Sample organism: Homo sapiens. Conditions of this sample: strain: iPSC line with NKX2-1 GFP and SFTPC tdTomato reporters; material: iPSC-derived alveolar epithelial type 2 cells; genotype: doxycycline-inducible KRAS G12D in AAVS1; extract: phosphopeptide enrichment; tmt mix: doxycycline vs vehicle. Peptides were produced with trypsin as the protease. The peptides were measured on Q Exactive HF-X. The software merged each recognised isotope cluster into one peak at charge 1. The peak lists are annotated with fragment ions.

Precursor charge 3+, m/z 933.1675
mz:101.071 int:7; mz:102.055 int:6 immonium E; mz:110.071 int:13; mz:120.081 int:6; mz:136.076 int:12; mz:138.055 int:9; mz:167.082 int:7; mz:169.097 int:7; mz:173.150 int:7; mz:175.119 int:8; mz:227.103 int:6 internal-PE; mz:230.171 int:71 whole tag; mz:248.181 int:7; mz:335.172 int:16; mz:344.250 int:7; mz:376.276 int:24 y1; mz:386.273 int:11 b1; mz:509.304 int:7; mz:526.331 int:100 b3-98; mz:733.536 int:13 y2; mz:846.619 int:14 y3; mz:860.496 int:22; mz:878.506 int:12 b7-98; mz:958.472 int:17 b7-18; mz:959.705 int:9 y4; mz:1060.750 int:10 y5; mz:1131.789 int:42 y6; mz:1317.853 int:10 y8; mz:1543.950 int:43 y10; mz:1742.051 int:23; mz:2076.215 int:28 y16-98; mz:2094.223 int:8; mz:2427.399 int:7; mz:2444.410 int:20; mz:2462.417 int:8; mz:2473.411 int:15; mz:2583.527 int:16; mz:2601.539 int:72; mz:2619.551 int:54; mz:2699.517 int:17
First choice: [TMT6plex]-RAS[Phospho]PPGTPT[Phospho]PEADATLLK[TMT6plex]K[TMT6plex] (prob. 60%) / [TMT6plex]-RAS[Phospho]PPGT[Phospho]PTPEADATLLK[TMT6plex]K[TMT6plex] (prob. 40%)
Protein match: GTP-binding protein REM 2 (REM2, Q8IYK8)
Protein positions: 25-43
Taxon: Homo sapiens
Precursor neutral mass: 2796.481 Da